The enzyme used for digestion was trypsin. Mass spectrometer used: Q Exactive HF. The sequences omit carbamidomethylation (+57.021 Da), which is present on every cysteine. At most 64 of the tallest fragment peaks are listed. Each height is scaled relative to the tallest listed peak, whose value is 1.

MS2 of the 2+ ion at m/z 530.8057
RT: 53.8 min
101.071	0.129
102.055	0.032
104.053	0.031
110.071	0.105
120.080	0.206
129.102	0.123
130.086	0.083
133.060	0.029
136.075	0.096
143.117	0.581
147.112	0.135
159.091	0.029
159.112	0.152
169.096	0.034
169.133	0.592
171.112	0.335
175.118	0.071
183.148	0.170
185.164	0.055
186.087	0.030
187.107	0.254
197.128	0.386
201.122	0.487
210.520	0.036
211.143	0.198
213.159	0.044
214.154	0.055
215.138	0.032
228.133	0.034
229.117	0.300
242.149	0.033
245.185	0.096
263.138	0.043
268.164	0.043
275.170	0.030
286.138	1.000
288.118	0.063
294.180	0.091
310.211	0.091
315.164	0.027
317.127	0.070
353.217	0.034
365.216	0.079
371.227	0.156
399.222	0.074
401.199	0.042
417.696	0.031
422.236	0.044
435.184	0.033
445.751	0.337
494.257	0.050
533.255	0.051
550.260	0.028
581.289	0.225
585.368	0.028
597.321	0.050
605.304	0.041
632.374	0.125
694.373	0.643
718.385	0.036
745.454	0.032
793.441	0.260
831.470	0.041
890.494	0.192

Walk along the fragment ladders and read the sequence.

Precursor m/z 530.8057, charge 2+, neutral mass 1059.597 Da.

y series, C-terminal end first, starting from the mass of water plus a proton (19.018):
y1 147.112: +128.094 = K
y2 294.180: +147.068 = F
y3 365.216: +71.036 = A
y4 494.257: +129.041 = E
y5 581.289: +87.032 = S
y6 694.373: +113.084 = L/I
y7 793.441: +99.068 = V
y8 890.494: +97.053 = P
How far from the last y ion to MH+? 170.11 = maybe A + V, or G + L/I; order not shown

b ions in order from the N-terminus, measured from a proton (1.007):
b2 171.112: +170.105 = maybe A + V, or G + L/I; order not shown
b3 268.164: +97.052 = P

Reading, N- to C-terminus: <gap 170.105>PVLSEAFK (unresolved stretches are given as masses). I and L are not distinguished.

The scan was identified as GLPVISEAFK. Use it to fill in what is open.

170.105 Da is GL, whose residues add up to 170.106.
Total: 1059.596 Da calculated, 1059.597 Da from the precursor.

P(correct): 99%
Fragment ions: y6+ at 694.373, a2+ at 143.117, y8++ at 445.751, b2+ at 171.112, y7+ at 793.441, y5+ at 581.289, F immonium at 120.080, y8+ at 890.494, y1+ at 147.112, y1-H2O+ at 129.102, y2+ at 294.180, LPV internal at 310.211, y1-NH3+ at 130.086, y3+ at 365.216, SEA internal at 288.118, y4+ at 494.257, PVISEA internal at 597.321, b3+ at 268.164, ISEA internal at 401.199, SEAF internal at 435.184, E immonium at 102.055